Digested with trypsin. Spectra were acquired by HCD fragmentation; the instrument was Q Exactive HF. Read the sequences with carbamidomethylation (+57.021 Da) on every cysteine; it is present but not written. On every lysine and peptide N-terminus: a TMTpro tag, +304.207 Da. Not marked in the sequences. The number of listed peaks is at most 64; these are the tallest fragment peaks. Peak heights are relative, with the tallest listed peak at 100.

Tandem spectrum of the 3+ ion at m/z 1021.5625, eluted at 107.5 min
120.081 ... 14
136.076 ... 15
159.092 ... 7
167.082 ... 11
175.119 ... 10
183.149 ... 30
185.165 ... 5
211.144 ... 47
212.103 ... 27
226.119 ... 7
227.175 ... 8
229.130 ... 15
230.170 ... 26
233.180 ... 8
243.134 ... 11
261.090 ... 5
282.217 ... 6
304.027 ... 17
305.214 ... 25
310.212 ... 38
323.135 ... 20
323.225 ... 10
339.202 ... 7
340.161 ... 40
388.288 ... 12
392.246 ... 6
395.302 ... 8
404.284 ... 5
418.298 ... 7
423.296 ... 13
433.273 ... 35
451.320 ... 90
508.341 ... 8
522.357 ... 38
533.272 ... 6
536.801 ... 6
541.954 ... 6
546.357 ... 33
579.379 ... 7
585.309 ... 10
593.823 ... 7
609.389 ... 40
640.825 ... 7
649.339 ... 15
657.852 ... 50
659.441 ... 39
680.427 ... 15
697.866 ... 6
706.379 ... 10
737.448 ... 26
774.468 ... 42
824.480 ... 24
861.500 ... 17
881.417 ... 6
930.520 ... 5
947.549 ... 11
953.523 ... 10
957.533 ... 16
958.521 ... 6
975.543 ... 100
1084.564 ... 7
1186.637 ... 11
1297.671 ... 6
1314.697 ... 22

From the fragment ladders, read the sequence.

From precursor m/z 1021.5625 and charge 3+, the neutral mass comes to 3061.666 Da.

Reading from the C-terminal end, the y series starts at water plus a proton (19.018):
y1 451.320: +432.302 = K(+304.21)
y2 522.357: +71.037 = A
y3 609.389: +87.032 = S
y4 680.427: +71.038 = A
y5 737.448: +57.021 = G
y6 824.480: +87.032 = S
y7 953.523: +129.043 = E
y8 1084.564: +131.041 = M
Delta mass, final y ion to intact peptide (MH+): 1978.11 = an unassigned stretch

b ions read from the N-terminal end; the starting point is a proton (1.007):
b1 433.273: +432.266 = Q with the terminal +304.21
b2 546.357: +113.084 = L/I
b3 659.441: +113.084 = L/I
b4 774.468: +115.027 = D
b5 861.500: +87.032 = S
b6 975.543: +114.043 = N
b8 1186.637: +211.094 = maybe N + P; order not shown
b9 1314.697: +128.060 = Q

Across the two ladders, b 1314.697 to the complement of y 1084.564: 664.42 = an unassigned stretch

That gives QLLDSN[211.094 Da]Q[664.42 Da]MESGASAK; these steps do not settle the rest. Leu and Ile weigh the same, so both are written L.

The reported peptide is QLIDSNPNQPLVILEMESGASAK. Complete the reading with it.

211.094 Da is PN, whose residues add up to 211.096.
664.42 Da is PLVILE, whose residues add up to 664.416.
Peptide mass: 3061.661 Da (calculated).

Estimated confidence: 0.99
Peak labels:
  183.149 PL-28 internal
  211.144 PL internal
  212.103 NP internal
  226.119 QP internal
  227.175 LI internal
  243.134 LE internal
  261.090 EM internal
  305.214 cleaved tag
  310.212 PLV internal
  339.202 QPL internal
  340.161 PNQ internal
  423.296 PLVI internal
  433.273 b1
  451.320 y1
  522.357 y2
  546.357 b2
  609.389 y3
  659.441 b3
  680.427 y4
  737.448 y5
  774.468 b4
  824.480 y6
  861.500 b5
  947.549 a6
  953.523 y7
  957.533 b6-18
  958.521 b6-17
  975.543 b6
  1084.564 y8
  1186.637 b8
  1297.671 b9-17
  1314.697 b9